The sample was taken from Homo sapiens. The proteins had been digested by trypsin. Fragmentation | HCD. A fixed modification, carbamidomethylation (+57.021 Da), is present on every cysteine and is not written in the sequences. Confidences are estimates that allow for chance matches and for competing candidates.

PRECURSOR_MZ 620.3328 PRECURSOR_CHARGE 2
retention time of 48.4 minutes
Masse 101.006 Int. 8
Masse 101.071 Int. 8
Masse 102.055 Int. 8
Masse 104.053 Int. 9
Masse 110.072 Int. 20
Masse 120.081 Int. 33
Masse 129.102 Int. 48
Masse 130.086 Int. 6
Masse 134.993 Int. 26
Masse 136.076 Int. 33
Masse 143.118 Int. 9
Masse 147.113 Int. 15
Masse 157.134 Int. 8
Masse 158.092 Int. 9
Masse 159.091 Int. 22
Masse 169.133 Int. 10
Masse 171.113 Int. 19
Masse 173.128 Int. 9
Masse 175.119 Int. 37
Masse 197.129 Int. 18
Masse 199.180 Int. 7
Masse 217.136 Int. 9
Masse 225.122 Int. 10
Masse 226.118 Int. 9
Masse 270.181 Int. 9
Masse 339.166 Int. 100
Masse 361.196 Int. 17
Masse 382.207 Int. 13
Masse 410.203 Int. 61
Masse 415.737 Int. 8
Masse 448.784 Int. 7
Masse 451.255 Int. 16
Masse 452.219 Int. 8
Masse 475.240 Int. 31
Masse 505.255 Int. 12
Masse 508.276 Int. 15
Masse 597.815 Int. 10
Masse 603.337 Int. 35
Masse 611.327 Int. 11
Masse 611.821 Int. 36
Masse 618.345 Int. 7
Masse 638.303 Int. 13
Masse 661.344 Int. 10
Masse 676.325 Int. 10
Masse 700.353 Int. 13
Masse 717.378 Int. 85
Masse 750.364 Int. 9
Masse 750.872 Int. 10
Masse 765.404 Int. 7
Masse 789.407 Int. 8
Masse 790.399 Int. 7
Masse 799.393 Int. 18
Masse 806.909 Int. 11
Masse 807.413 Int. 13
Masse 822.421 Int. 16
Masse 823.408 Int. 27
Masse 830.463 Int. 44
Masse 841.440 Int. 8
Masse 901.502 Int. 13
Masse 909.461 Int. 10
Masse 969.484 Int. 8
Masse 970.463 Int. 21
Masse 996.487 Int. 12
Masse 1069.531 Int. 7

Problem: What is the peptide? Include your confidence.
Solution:
#1 [Gln->pyro-Glu]-QLNALNKNWR 99%

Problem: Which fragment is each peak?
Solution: 175.119 -> y1, 361.196 -> y2, 475.240 -> y3, 603.337 -> y4, 717.378 -> y5, 830.463 -> y6, 415.737 -> y6^2+, 901.502 -> y7, 451.255 -> y7^2+, 508.276 -> y8^2+, 225.122 -> b2, 339.166 -> b3, 410.203 -> b4, 158.092 -> y1-NH3, 700.353 -> y5-NH3, 197.129 -> a2, 382.207 -> a4, 611.327 -> parent-H2O^2+, 611.821 -> parent-NH3^2+, 101.071 -> immonium Q, 159.091 -> immonium W